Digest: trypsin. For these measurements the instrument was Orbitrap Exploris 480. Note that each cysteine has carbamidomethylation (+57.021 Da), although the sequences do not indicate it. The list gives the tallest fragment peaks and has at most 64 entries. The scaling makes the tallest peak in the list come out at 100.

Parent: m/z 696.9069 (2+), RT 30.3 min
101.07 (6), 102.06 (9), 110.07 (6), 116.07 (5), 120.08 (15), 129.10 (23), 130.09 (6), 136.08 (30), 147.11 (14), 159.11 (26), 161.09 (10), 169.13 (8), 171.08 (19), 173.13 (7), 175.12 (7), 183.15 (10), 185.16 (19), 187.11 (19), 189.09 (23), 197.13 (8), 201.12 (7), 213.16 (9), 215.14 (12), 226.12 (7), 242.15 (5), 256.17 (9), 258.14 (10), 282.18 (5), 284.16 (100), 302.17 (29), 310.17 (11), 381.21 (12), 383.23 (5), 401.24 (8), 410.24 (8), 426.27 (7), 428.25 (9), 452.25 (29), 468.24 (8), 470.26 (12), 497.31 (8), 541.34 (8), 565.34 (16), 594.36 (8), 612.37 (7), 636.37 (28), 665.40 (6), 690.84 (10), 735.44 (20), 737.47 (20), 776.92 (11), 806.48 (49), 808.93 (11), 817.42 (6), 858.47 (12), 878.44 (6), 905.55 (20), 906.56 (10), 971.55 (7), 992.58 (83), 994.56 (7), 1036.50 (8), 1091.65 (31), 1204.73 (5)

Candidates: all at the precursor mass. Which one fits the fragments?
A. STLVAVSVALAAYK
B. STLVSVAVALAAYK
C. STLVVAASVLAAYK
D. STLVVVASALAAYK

Answer: B

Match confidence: 99%
Labelled peaks:
284.16: b3-H2O
992.58: y10
806.48: y8
1091.65: y11
136.08: immonium Y
302.17: b3
452.25: y4
636.37: y6
159.11: int(VS-CO)
129.10: y1-H2O
189.09: b2
905.55: y9
735.44: y7
187.11: int(VS)
185.16: int(LV-CO)
171.08: b2-H2O
565.34: y5
147.11: y1
470.26: b5-H2O
215.14: int(TL)
381.21: y3
310.17: y2
161.09: a2
256.17: int(ALA)
213.16: int(LV)
197.13: int(TL-H2O)
401.24: b4
594.36: y12-NH3^2
130.09: y1-NH3
242.15: int(AVA)
1204.73: y12
383.23: b4-H2O